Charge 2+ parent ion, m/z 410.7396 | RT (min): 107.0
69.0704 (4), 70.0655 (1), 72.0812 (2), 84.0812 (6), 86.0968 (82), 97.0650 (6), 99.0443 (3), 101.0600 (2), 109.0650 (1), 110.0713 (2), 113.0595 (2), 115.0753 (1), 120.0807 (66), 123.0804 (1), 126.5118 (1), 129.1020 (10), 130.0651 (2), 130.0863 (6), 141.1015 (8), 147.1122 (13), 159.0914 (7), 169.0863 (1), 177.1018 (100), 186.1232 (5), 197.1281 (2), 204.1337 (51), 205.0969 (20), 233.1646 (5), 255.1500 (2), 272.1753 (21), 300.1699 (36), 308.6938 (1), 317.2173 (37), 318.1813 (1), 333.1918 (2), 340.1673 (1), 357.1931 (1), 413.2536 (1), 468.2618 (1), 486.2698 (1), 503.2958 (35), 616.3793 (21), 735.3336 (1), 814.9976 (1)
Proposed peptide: GFIWIGK
Confidence: high
PTMs: none
Calculated monoisotopic mass: 819.4643 Da
Mass error: +0.4 ppm
Matched intensity: 87%
From protein: Scinderin (Scin, Q60604)
Position in protein: 550-556
Measured neutral mass: 819.465 Da
Termini: one end was not made by the enzyme
Order not fixed by the main ion series: G1-F2
Marked peaks: 147.1122 y1 | 204.1337 y2 | 317.2173 y3 | 503.2958 y4 | 616.3793 y5 | 308.6938 y5++ | 205.0969 b2 | 318.1813 b3 | 129.1020 y1-H2O | 130.0863 y1-NH3 | 186.1232 y2-H2O | 486.2698 y4-NH3 | 300.1699 b3-H2O | 177.1018 a2 | 357.1931 int. WIG | 413.2536 int. IWI | 84.0812 K-NH3 immonium | 86.0968 L/I immonium | 120.0807 F immonium | 159.0914 W immonium

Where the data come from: Sample species: Mus musculus. Anti-Anks3 immunoprecipitation with Protein G magnetic beads; SDS-PAGE, 75 kDa band excised, in-gel reduction, alkylation and trypsin digestion; nanoACQUITY C18 nanoLC, Orbitrap HCD MS/MS, label-free quantitation, triplicate injections. Sample conditions: strain: Pkd1 flox/flox; Pax8rtTA; TetOCre; material: primary kidney cell culture; extract: anti-Anks3 immunoprecipitate, 75 kDa gel band. Proteins were proteolysed with trypsin. The mass spectrometer used for acquisition was Q Exactive Plus.